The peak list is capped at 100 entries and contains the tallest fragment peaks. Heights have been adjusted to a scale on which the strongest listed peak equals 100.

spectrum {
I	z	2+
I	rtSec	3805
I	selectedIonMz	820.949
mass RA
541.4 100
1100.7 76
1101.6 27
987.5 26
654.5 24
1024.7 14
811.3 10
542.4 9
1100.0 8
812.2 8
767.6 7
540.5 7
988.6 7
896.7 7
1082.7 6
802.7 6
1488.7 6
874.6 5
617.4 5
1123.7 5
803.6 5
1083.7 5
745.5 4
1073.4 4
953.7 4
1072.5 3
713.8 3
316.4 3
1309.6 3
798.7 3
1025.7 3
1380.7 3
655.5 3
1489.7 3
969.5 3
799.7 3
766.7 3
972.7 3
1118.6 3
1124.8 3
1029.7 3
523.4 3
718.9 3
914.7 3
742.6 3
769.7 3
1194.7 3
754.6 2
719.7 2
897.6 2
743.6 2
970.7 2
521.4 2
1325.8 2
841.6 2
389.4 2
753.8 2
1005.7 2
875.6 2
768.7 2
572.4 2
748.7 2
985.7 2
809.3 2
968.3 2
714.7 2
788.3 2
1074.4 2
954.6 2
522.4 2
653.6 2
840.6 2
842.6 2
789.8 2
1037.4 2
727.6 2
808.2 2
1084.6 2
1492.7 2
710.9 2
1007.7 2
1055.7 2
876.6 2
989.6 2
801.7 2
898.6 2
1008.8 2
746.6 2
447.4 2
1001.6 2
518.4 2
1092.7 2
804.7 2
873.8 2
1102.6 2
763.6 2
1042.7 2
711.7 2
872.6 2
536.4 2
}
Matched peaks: 316.4 y2, 541.4 y4, 654.5 y5, 767.6 y6, 896.7 y7, 1024.7 y8, 1123.7 y9, 1194.7 y10, 1380.7 y12, 617.4 b6, 745.5 b7, 874.6 b8, 987.5 b9, 1100.7 b10, 1325.8 b12, 523.4 y4-H2O, 969.5 b9-H2O, 1082.7 b10-H2O, 542.4 y4 iso1, 746.6 b7 iso1, 768.7 y6 iso1, 875.6 b8 iso1, 897.6 y7 iso1, 988.6 b9 iso1, 1025.7 y8 iso1, 1101.6 b10 iso1, 1124.8 y9 iso1
Proposed sequence: LFADAVQELLPQYK[+6.0201] [99%]
Modifications: a heavy SILAC label on K14
Formula: C71[13C]6H119N17O22
Bond coverage: 9 of 13
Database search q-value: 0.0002
Precursor neutral mass: 1639.883 Da

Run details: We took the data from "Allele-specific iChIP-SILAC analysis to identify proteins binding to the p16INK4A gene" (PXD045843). Sample from Homo sapiens. Sample conditions: strain: HCT116; material: cells; treatment: anti-FLAG immunoprecipitation (iChIP of p16INK4A locus). Protease used: trypsin. Which instrument and fragmentation? LTQ Orbitrap Velos and CID. Fragment m/z values are accurate only to about 0.5.